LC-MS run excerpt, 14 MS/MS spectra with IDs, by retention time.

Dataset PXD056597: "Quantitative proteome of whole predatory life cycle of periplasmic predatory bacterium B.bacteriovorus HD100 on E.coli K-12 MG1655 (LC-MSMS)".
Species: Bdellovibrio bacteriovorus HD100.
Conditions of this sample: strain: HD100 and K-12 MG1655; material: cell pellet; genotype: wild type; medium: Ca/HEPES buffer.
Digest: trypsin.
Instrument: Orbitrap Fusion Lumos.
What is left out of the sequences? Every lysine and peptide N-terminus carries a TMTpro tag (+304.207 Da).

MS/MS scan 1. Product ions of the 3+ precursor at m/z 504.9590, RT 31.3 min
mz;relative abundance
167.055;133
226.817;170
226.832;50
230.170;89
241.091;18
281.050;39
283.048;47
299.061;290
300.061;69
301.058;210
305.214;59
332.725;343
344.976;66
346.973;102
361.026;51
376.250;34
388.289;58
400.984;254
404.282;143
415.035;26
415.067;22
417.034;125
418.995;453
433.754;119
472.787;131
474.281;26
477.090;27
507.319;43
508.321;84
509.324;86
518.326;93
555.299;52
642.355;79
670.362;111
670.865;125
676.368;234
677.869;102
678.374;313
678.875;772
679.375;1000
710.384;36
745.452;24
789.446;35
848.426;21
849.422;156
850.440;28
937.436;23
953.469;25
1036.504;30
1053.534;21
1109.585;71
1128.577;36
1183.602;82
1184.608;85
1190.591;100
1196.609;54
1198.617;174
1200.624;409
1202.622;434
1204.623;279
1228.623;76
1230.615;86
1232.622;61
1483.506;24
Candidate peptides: {"VNESDKGR": "probable"}
Fragment annotation: 305.214 (intact tag), 332.725 (y(3)²⁺), 404.282 (b(1)), 433.754 (y(5)²⁺), 518.326 (b(2)), 555.299 (y(7)²⁺), 849.422 (b(5)), 1109.585 (y(7))

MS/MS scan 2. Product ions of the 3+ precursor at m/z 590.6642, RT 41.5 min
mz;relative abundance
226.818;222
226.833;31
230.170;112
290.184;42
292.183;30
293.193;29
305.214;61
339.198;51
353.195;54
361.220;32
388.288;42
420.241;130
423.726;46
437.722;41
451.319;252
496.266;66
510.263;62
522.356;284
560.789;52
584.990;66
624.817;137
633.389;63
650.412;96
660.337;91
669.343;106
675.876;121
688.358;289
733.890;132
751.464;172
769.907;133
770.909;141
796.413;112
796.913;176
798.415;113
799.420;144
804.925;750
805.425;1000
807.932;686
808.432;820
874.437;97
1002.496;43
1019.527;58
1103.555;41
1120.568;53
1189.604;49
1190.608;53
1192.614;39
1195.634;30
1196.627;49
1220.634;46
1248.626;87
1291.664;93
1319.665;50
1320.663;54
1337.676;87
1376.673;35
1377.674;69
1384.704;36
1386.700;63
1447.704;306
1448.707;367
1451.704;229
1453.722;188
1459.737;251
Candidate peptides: {"DREWQTQAK": "secure"}
Fragment annotation: 305.214 (intact tag), 353.195 (b(3)²⁺), 420.241 (b(1)), 437.722 (b(4)-NH3²⁺), 451.319 (y(1)), 510.263 (b(5)²⁺), 522.356 (y(2)), 560.789 (b(6)²⁺), 584.990 (p-NH3³⁺), 624.817 (b(7)²⁺), 633.389 (y(3)-NH3), 650.412 (y(3)), 660.337 (b(8)²⁺), 675.876 (y(8)²⁺), 688.358 (b(3)-NH3), 751.464 (y(4)), 874.437 (b(4)-NH3), 1002.496 (b(5)-NH3), 1019.527 (b(5)), 1120.568 (b(6)), 1220.634 (a(7)), 1248.626 (b(7)), 1291.664 (a(8)), 1319.665 (b(8)), 1320.663 (b(8) M+1)

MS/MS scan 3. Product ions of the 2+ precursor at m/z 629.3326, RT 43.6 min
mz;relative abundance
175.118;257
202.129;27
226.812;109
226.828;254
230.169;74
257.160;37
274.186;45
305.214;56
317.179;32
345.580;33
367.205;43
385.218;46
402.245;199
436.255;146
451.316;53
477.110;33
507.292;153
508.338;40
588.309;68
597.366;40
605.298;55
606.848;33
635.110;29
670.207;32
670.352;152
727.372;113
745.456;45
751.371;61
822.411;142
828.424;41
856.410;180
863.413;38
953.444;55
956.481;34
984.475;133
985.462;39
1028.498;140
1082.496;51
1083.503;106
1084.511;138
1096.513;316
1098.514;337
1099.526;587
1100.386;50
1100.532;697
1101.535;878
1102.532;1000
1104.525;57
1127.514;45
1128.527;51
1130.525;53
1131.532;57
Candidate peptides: {"MAYGEQVR": "secure"}
Fragment annotation: 175.118 (y(1)), 257.160 (y(2)-NH3), 274.186 (y(2)), 305.214 (intact tag), 385.218 (y(3)-NH3), 402.245 (y(3)), 436.255 (b(1)), 507.292 (b(2)), 588.309 (y(5)), 670.352 (b(3)), 727.372 (b(4)), 751.371 (y(6)), 822.411 (y(7)), 828.424 (a(5)), 856.410 (b(5)), 956.481 (a(6)), 984.475 (b(6))

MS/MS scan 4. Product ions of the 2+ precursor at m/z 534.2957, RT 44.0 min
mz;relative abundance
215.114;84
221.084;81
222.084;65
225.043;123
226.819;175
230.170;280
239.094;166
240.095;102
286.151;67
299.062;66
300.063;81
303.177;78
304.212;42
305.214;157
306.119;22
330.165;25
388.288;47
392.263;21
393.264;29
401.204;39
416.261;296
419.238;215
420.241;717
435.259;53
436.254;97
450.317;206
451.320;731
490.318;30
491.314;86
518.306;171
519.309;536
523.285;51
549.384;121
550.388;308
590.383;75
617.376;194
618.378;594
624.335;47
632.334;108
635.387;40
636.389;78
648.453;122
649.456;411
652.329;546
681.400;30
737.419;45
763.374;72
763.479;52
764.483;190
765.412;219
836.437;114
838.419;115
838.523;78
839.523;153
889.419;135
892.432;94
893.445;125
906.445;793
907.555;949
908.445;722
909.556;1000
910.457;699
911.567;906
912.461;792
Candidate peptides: {"MSEIAGR": "probable"}
Fragment annotation: 215.114 (y(2)-NH3), 286.151 (y(3)-NH3), 303.177 (y(3)), 305.214 (intact tag), 416.261 (y(4)), 436.254 (b(1)), 523.285 (b(2)), 624.335 (a(3)), 632.334 (y(6)), 652.329 (b(3)), 737.419 (a(4)), 765.412 (b(4))

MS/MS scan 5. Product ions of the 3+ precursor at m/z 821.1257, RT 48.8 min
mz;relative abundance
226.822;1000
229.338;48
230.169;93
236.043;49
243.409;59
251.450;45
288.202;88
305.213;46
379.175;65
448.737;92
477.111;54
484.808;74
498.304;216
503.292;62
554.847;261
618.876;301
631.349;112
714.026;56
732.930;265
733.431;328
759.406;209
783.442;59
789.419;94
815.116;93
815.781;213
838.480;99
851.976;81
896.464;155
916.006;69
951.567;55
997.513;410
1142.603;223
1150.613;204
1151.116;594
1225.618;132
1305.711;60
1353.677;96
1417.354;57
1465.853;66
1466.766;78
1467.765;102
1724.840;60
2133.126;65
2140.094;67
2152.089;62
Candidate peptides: {"KEEIQLDTHQQSQLR": "secure"}
Fragment annotation: 288.202 (y(2)), 305.213 (intact tag), 448.737 (y(7)²⁺), 498.304 (b(3)²⁺), 503.292 (y(4)), 554.847 (b(4)²⁺), 618.876 (b(5)²⁺), 631.349 (y(5)), 732.930 (b(7)²⁺), 733.431 (b(7)²⁺ M+1), 759.406 (y(6)), 783.442 (b(8)²⁺), 815.116 (p-H2O³⁺), 851.976 (b(9)²⁺), 896.464 (y(7)), 916.006 (b(10)²⁺), 997.513 (y(8)), 1225.618 (y(10)), 1353.677 (y(11)), 1466.766 (y(12)), 1467.765 (y(12) M+1), 1724.840 (y(14))

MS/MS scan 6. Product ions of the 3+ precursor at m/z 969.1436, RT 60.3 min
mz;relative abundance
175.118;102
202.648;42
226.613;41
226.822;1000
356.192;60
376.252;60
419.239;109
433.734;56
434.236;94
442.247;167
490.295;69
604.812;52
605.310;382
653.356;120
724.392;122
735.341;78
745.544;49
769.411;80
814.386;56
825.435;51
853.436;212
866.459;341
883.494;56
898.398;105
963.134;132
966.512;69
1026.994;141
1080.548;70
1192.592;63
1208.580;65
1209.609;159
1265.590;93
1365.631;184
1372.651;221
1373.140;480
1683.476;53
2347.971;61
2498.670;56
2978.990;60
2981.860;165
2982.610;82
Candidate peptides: {"ANYAELNQASQSDYYPPNRPFR": "secure"}
Fragment annotation: 175.118 (y(1)), 356.192 (internal LNQ), 376.252 (b(1)), 419.239 (y(3)), 433.734 (y(7)-NH3²⁺), 442.247 (y(7)²⁺), 490.295 (b(2)), 605.310 (y(9)²⁺), 653.356 (b(3)), 724.392 (b(4)), 769.411 (y(6)-NH3), 825.435 (a(5)), 853.436 (b(5)), 866.459 (y(7)-NH3), 883.494 (y(7)), 963.134 (p-H2O³⁺), 966.512 (b(6)), 1026.994 (y(17)²⁺), 1192.592 (y(9)-NH3), 1208.580 (y(20)²⁺), 1209.609 (y(9)), 1265.590 (y(21)²⁺)

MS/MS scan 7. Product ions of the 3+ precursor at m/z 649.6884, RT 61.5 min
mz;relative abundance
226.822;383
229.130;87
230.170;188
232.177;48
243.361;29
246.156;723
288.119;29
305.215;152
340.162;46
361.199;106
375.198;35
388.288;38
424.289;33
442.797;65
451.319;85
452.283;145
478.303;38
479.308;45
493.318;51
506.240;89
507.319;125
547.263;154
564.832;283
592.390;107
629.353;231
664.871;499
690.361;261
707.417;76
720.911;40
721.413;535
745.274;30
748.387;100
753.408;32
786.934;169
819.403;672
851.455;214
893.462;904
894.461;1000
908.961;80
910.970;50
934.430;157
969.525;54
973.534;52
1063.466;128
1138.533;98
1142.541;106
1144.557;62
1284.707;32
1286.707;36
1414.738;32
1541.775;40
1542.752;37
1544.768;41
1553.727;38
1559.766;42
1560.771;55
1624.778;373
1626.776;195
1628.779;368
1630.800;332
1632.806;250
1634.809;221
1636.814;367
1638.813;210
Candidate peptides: {"FKEDEALMEAR": "secure"}
Fragment annotation: 229.130 (y(2)-NH3), 246.156 (y(2)), 305.215 (intact tag), 375.198 (y(3)), 424.289 (a(1)), 442.797 (b(2)²⁺), 452.283 (b(1)), 506.240 (y(4)), 507.319 (b(3)²⁺), 564.832 (b(4)²⁺), 629.353 (b(5)²⁺), 664.871 (b(6)²⁺), 690.361 (y(6)), 721.413 (b(7)²⁺), 748.387 (y(10)²⁺), 786.934 (b(8)²⁺), 819.403 (y(7)), 851.455 (b(9)²⁺), 934.430 (y(8)), 1063.466 (y(9))

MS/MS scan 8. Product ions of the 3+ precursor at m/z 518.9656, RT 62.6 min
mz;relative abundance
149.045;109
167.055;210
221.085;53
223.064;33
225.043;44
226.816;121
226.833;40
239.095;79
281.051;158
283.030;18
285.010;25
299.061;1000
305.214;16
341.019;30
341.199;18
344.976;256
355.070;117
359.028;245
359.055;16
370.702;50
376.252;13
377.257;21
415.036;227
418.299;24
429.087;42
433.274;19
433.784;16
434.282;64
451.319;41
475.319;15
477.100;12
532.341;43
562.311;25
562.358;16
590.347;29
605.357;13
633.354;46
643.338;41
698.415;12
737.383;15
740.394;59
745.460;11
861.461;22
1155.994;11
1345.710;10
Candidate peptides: {"INPSVPPELER": "probable"}
Fragment annotation: 305.214 (intact tag), 370.702 (y(6)²⁺), 418.299 (b(1)), 532.341 (b(2)), 643.338 (y(5)), 698.415 (b(4)-H2O), 740.394 (y(6))

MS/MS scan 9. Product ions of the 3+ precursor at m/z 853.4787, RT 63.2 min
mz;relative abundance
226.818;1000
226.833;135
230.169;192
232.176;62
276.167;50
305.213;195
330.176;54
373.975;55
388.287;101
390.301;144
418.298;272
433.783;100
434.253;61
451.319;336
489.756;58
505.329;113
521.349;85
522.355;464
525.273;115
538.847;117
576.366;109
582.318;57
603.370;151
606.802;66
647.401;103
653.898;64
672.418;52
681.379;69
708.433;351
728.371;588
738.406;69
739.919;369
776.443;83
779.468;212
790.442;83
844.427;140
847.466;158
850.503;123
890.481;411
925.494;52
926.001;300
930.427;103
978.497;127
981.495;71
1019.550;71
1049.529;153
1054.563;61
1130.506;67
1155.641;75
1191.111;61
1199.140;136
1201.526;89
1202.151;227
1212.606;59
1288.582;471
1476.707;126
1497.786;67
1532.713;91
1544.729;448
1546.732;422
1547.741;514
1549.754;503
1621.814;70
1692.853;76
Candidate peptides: {"EKPLETGDTEAAWAK": "secure"}
Fragment annotation: 305.213 (intact tag), 433.783 (b(2)²⁺), 434.253 (b(1)), 451.319 (y(1)), 505.329 (y(2)-NH3), 522.355 (y(2)), 538.847 (b(4)²⁺), 603.370 (b(5)²⁺), 653.898 (b(6)²⁺), 708.433 (y(3)), 739.919 (b(8)²⁺), 779.468 (y(4)), 790.442 (b(9)²⁺), 847.466 (p-H2O³⁺), 850.503 (y(5)), 890.481 (b(11)²⁺), 926.001 (b(12)²⁺), 1054.563 (b(14)²⁺), 1692.853 (y(13))
Apparently also in the isolation window: ISAAESDAYFATR, charge 2, m/z 853.44; its peaks: 276.167 (y(2)), 576.366 (b(3)), 647.401 (b(4)), 728.371 (y(6)), 776.443 (b(5)), 930.427 (y(8)), 978.497 (b(7)), 1130.506 (y(10)), 1212.606 (b(9)), 1288.582 (y(12))

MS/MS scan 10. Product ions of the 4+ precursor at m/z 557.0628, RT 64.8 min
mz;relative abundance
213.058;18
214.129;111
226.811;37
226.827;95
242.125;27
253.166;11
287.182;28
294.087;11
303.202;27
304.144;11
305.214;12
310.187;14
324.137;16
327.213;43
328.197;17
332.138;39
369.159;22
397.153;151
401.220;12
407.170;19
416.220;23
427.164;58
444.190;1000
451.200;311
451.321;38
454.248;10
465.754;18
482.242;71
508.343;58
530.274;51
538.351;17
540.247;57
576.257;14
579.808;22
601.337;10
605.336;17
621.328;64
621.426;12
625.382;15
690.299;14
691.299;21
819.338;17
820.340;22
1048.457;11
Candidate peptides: {"YHPEVEVTVIESSK": "probable"}
Fragment annotation: 305.214 (intact tag), 416.220 (b(4)²⁺), 451.321 (y(1)), 465.754 (b(5)²⁺), 530.274 (b(6)²⁺), 538.351 (y(2)), 579.808 (b(7)²⁺), 605.336 (b(2)), 621.328 (b(8)-H2O²⁺), 625.382 (y(3))

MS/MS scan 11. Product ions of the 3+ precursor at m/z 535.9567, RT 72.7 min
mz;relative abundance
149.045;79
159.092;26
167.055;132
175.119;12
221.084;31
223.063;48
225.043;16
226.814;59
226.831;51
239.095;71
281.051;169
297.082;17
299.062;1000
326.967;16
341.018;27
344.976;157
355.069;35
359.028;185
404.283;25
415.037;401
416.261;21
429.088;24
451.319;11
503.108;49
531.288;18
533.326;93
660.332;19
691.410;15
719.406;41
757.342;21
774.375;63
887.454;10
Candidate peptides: {"VEWLNEDQLR": "probable"}
Fragment annotation: 159.092 (imm W), 175.119 (y(1)), 404.283 (b(1)), 416.261 (y(3)), 531.288 (y(4)), 533.326 (b(2)), 660.332 (y(5)), 691.410 (a(3)), 719.406 (b(3)), 757.342 (y(6)-NH3), 774.375 (y(6)), 887.454 (y(7))

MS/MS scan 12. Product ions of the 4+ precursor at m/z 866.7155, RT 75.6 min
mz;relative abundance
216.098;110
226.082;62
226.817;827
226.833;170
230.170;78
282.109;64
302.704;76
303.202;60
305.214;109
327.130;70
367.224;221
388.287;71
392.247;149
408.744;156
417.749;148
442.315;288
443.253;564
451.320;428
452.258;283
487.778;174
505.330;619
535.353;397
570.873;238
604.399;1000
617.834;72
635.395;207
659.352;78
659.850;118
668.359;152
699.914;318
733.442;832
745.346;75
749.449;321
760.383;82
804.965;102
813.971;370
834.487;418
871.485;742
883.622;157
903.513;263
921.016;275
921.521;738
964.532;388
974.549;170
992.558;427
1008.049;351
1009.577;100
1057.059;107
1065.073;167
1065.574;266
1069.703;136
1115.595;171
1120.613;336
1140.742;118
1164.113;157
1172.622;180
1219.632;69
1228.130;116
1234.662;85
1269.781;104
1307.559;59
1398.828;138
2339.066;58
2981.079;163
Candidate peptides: {"SLVETSAQNTNSSVDEVEEAWKK": "secure"}
Fragment annotation: 216.098 (internal NT), 305.214 (intact tag), 392.247 (b(1)), 442.315 (y(2)²⁺), 443.253 (internal LVET), 451.320 (y(1)), 505.330 (b(2)), 535.353 (y(3)²⁺), 570.873 (y(4)²⁺), 604.399 (b(3)), 635.395 (y(5)²⁺), 699.914 (y(6)²⁺), 733.442 (b(4)), 749.449 (y(7)²⁺), 804.965 (y(8)-H2O²⁺), 813.971 (y(8)²⁺), 834.487 (b(5)), 871.485 (y(9)²⁺), 883.622 (y(2)), 903.513 (b(6)-H2O), 921.016 (y(10)²⁺), 921.521 (b(6)), 964.532 (y(11)²⁺), 974.549 (b(7)-H2O), 992.558 (b(7)), 1008.049 (y(12)²⁺), 1065.073 (y(13)²⁺), 1065.574 (y(13)²⁺ M+1), 1069.703 (y(3)), 1115.595 (y(14)²⁺), 1120.613 (b(8)), 1140.742 (y(4)), 1164.113 (y(15)-NH3²⁺), 1172.622 (y(15)²⁺), 1228.130 (y(16)-NH3²⁺), 1234.662 (b(9)), 1269.781 (y(5)), 1398.828 (y(6))

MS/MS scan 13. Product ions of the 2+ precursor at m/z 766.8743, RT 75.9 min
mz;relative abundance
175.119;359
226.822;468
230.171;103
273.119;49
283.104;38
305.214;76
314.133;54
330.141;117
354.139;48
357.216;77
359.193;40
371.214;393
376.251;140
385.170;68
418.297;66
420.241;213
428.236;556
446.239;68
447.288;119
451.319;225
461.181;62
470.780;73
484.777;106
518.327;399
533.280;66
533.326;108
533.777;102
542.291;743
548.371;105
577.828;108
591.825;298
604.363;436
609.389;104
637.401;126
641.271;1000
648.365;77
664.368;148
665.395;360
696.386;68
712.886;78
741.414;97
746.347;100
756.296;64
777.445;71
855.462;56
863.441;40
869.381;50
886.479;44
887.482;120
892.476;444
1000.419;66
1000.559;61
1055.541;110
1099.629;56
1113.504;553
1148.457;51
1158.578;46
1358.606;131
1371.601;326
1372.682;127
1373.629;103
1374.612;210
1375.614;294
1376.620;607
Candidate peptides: {"DLMLDYMGDR": "secure"}
Fragment annotation: 175.119 (y(1)), 273.119 (y(2)-NH3), 305.214 (intact tag), 330.141 (y(3)-NH3), 420.241 (b(1)), 461.181 (y(4)-NH3), 533.326 (b(2)), 641.271 (y(5)), 664.368 (b(3)), 756.296 (y(6)), 777.445 (b(4)), 869.381 (y(7)), 892.476 (b(5)), 1000.419 (y(8)), 1055.541 (b(6)), 1113.504 (y(9))

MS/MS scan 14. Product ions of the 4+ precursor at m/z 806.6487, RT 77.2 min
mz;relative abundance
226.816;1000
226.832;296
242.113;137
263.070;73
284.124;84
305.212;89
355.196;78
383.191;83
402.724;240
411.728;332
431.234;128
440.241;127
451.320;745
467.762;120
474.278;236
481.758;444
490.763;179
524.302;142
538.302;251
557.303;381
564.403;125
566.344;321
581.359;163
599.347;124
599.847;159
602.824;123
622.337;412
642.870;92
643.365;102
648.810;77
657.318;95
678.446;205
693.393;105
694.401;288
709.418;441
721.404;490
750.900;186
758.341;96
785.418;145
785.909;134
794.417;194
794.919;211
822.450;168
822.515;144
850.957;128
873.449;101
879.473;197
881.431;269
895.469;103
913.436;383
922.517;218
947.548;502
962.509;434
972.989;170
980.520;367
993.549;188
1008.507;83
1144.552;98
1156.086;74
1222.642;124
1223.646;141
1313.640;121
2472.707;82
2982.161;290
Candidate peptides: {"KGSMNASTDSLEDAFDM(+15.99)ELPVEGR": "probable"}
Fragment annotation: 305.212 (intact tag), 557.303 (y(5)), 599.347 (b(6)²⁺), 599.847 (b(6)²⁺ M+1), 693.393 (b(8)²⁺), 750.900 (b(9)²⁺), 785.418 (b(10)-H2O²⁺), 785.909 (b(10)-NH3²⁺), 794.417 (b(10)²⁺), 794.919 (b(10)²⁺ M+1), 850.957 (b(11)²⁺), 972.989 (b(13)²⁺), 1008.507 (b(14)²⁺)